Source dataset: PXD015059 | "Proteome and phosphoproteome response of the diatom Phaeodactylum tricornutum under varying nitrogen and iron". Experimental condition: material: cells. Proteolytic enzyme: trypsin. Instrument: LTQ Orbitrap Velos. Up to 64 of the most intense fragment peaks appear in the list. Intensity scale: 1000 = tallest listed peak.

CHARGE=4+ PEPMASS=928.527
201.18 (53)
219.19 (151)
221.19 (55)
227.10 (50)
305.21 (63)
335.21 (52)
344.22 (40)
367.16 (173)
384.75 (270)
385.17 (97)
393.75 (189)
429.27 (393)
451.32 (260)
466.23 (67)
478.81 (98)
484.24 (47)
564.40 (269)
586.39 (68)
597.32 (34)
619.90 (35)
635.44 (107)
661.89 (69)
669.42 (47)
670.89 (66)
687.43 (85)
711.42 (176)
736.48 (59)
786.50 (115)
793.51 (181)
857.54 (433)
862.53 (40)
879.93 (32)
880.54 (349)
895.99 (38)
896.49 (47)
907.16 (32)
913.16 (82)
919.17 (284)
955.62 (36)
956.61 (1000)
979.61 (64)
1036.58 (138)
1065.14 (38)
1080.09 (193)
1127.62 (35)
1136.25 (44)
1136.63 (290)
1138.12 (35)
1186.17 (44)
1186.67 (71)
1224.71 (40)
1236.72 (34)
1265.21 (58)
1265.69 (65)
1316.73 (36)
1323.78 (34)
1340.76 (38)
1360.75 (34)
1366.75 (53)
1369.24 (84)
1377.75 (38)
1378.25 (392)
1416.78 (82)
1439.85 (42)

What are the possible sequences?
[+304.2054]-PALTVAVPEGTVISGK[+304.2054]NEDGSTVSGTALK[+304.2054] (prob. 99%)

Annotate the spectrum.
227.10 = internal PE; 305.21 = tag ion; 385.17 = internal PEGT; 451.32 = y1; 484.24 = internal PEGTV; 564.40 = y2; 586.39 = b3; 597.32 = internal PEGTVI; 635.44 = y3; 669.42 = b4-H2O; 687.43 = b4; 736.48 = y4; 786.50 = b5; 793.51 = y5; 857.54 = b6; 862.53 = y6-H2O; 880.54 = y6; 919.17 = y22+++; 956.61 = b7; 979.61 = y7; 1036.58 = y15++; 1065.14 = b16++; 1080.09 = y16++; 1127.62 = y17-H2O++; 1136.63 = y17++; 1186.17 = y18++; 1186.67 = b18++; 1224.71 = y10; 1265.21 = y20++; 1340.76 = b11; 1366.75 = b22++; 1369.24 = y22-H2O++; 1378.25 = y22++; 1439.85 = b12

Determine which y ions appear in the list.
y1, y2, y3, y4, y5, y6, y7, y10, y15, y16, y17, y18, y20 and y22.

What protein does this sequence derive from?
Uncharacterized protein (PTTT1_LOCUS39312, A0A8J9TIT4), residues 45 to 73.

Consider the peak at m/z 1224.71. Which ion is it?
You are looking at y10 at m/z 1224.71, which corresponds to the last 10 residues (GSTVSGTALK), charge 1+.